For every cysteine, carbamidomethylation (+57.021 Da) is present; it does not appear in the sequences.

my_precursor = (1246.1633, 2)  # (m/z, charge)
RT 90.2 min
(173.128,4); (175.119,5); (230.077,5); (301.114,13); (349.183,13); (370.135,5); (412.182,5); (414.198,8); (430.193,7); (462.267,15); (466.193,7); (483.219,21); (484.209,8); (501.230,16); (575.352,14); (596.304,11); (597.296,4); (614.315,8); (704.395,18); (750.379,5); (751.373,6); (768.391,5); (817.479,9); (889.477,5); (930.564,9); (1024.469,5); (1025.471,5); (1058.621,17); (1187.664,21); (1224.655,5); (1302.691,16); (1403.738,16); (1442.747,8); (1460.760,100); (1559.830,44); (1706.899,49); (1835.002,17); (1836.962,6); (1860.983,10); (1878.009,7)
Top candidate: SINDAIK[+43.0058]FVGTDEGALIEILSSR [high]
Mods: carbamylation on K7
Chemical formula: C108H179N29O38
Theoretical neutral mass: 2490.2966 Da
What each peak is:
173.128	a2+
175.119	y1+
230.077	int ND
301.114	int NDA
349.183	y3+
412.182	b4-H2O+
414.198	int INDA
430.193	b4+
462.267	y4+
483.219	b5-H2O+
484.209	b5-NH3+
501.230	b5+
575.352	y5+
596.304	b6-H2O+
614.315	b6+
704.395	y6+
768.391	b7-NH3+
817.479	y7+
930.564	y8+
1058.621	y10+
1187.664	y11+
1302.691	y12+
1403.738	y13+
1442.747	y14-H2O+
1460.760	y14+
1559.830	y15+
1706.899	y16+
1860.983	y17-NH3+
1878.009	y17+

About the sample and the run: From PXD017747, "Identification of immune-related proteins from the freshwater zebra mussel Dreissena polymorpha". Sample from Dreissena polymorpha. The proteins had been digested by trypsin. For these measurements the instrument was Q Exactive HF.